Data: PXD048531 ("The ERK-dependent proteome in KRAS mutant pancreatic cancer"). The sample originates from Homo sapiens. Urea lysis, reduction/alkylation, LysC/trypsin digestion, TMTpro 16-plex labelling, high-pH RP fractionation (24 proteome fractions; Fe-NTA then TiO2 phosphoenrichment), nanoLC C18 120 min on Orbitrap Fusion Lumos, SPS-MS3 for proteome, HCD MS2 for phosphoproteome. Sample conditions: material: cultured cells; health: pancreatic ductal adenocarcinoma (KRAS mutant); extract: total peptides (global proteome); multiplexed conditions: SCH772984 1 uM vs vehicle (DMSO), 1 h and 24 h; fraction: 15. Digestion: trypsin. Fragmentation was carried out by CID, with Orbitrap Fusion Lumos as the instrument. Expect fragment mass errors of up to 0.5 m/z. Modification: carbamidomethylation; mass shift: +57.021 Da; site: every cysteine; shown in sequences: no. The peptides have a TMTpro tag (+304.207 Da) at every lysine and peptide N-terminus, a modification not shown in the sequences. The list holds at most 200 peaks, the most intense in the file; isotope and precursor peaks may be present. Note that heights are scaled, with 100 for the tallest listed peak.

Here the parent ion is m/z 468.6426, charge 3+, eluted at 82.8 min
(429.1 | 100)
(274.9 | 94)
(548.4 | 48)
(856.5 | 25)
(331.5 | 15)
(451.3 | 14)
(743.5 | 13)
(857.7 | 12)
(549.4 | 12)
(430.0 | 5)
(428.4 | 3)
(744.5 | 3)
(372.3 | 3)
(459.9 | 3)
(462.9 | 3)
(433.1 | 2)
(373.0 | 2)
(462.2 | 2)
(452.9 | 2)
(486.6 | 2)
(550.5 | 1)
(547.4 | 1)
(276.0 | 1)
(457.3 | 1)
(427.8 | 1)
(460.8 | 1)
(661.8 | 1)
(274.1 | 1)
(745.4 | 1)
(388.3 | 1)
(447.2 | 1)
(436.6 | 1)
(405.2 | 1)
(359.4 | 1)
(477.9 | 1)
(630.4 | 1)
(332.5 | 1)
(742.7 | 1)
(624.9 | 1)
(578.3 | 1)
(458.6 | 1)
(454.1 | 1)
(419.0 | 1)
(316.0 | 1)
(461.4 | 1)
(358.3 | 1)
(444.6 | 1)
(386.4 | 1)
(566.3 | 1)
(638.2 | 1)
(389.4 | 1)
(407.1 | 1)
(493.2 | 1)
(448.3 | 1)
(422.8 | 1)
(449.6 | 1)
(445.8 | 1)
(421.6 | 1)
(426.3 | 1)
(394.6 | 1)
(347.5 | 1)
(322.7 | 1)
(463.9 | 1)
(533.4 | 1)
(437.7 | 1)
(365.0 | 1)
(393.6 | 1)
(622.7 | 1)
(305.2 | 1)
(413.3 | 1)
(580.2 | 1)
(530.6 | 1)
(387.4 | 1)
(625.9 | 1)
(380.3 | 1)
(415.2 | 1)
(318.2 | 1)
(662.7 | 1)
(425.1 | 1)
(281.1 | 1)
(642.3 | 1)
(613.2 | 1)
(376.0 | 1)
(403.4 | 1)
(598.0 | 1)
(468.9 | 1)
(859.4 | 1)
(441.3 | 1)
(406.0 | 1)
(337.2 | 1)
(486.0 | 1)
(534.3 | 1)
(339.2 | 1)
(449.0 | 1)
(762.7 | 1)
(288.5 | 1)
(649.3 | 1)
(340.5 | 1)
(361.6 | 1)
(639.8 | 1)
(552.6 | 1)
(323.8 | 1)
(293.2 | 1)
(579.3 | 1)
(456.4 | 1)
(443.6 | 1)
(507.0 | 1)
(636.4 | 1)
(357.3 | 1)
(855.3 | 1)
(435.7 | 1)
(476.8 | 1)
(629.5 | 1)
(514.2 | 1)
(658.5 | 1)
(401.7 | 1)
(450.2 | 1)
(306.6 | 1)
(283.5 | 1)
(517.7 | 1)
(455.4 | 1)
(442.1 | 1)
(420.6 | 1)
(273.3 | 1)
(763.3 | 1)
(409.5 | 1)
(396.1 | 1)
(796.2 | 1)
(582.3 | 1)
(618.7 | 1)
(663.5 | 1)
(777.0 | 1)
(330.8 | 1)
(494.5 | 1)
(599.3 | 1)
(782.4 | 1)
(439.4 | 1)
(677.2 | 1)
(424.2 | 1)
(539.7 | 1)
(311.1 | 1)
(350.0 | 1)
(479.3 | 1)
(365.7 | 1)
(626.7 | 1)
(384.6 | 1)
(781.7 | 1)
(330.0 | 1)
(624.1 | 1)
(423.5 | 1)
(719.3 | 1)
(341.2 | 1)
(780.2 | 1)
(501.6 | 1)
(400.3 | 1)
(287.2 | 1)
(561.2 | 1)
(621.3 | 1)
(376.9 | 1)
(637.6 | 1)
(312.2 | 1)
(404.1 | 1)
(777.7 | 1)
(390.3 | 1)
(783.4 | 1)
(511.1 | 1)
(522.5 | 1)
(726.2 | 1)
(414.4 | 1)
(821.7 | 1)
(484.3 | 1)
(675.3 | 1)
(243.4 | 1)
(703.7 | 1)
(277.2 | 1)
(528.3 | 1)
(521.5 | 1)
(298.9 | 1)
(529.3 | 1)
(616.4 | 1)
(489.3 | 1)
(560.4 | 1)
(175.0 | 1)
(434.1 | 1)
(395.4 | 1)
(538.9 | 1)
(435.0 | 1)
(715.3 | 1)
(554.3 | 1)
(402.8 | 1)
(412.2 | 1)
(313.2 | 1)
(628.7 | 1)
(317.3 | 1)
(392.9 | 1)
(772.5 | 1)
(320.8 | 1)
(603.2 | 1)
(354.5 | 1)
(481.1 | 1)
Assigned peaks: 451.3 -> y1; 548.4 -> y2; 274.9 -> y2(2+); 331.5 -> y3(2+); 743.5 -> b4; 372.3 -> b4(2+); 856.5 -> b5; 429.1 -> b5(2+); 462.9 -> precursor-H2O(3+); 549.4 -> y2 13C; 744.5 -> b4 13C; 857.7 -> b5 13C
Peptide call: IDPLLPK - strong
Mods: only the fixed ones; Elemental formula: C54[13C]14H116N10[15N]4O16; Error: +1.1 ppm; Intensity explained: 85%; Backbone bonds with an ion: 3 of 6; Precursor neutral mass: 1402.906 Da; Order not fixed by the main ion series: I1-L4